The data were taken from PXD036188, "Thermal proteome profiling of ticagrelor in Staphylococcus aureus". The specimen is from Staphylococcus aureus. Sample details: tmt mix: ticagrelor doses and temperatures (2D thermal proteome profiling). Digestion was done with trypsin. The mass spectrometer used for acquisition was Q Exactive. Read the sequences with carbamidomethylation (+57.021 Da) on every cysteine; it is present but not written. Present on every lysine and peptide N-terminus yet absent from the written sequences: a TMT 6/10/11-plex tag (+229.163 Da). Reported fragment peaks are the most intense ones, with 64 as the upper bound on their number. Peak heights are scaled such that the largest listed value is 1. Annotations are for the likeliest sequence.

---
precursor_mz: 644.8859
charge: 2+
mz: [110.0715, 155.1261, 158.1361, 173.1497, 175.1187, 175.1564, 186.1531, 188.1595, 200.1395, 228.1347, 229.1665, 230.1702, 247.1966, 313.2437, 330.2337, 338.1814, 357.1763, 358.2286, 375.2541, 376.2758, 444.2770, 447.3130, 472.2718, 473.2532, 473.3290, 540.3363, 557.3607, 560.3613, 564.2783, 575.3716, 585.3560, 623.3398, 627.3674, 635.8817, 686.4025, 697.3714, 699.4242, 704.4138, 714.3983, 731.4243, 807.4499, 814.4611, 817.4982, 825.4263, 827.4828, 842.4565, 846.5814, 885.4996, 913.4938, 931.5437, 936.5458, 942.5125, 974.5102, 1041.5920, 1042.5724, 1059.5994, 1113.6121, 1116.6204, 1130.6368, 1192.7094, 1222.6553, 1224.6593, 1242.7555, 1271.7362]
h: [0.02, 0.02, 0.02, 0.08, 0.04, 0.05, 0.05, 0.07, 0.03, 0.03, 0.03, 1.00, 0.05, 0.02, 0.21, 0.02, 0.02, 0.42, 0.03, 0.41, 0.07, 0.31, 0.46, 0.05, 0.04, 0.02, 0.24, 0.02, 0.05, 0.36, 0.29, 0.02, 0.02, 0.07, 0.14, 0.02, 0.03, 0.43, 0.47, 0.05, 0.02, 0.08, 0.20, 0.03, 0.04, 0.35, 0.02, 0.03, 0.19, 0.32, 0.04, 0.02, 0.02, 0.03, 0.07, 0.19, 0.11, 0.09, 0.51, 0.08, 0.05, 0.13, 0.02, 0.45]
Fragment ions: y1 +K (376.28), y2 +A (447.31), y3 +Q (575.37), y4 +E (704.41), y5 +I (817.50), y6 +N (931.54), b1 +Q (358.23), b2 +N (472.27), b3 +I (585.36), b4 +E (714.40), b5 +Q (842.46), b6 +A (913.49), y4-H2O (686.40), b4-NH3 (697.37), b5-NH3 (825.43), a1 (330.23), a2 (444.28), a3 (557.36), a5 (814.46), a6 (885.50), p-H2O++ (635.88), int(NI-CO) (200.14), int(NI) (228.13), int(NIE) (357.18), whole tag (230.17)
Peptide call: QNIEQAK
Confidence: high
Alternatives: -
Modifications: only the fixed ones
Mass error: +1.6 ppm
Precursor neutral mass: 1287.757 Da
Residues whose order the peaks leave open: none